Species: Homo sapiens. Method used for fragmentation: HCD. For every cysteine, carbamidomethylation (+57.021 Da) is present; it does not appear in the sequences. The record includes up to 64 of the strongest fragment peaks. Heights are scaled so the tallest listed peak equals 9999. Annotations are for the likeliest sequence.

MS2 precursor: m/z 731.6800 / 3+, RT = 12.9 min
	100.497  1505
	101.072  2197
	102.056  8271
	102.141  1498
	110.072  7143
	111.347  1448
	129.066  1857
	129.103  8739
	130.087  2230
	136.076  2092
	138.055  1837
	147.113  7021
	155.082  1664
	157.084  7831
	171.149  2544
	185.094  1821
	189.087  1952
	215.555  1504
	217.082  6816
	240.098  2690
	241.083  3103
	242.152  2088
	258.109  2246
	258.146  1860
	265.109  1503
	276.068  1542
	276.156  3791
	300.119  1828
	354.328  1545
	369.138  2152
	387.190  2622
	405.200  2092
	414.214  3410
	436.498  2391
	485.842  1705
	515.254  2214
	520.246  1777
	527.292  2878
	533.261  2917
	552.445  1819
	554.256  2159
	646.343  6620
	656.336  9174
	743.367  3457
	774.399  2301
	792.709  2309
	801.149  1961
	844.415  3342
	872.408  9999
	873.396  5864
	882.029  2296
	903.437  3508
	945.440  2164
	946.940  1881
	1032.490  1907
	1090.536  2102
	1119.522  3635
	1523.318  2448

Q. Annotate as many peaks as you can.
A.
- 147.11: y1 +K
- 276.16: y2 +E
- 405.20: y3 +E
- 533.26: y4 +Q
- 646.34: y5 +I
- 774.40: y6 +Q
- 903.44: y7 +E
- 1032.49: y8 +E
- 1119.52: y9 +S
- 414.21: b3 +RQE
- 527.29: b4 +I
- 656.34: b5 +E
- 743.37: b6 +S
- 872.41: b7 +E
- 129.10: y1-H2O
- 130.09: y1-NH3
- 258.15: y2-H2O
- 387.19: y3-H2O
- 515.25: y4-H2O
- 844.42: a7
- 101.07: immonium Q
- 102.06: immonium E

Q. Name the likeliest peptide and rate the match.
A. RQEIESETTSEEQIQEEK
Confidence: 99%

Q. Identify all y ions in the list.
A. y1, y2, y3, y4, y5, y6, y7, y8 and y9.

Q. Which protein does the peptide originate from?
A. Versican core protein (VCAN, P13611), residues 2107 to 2124.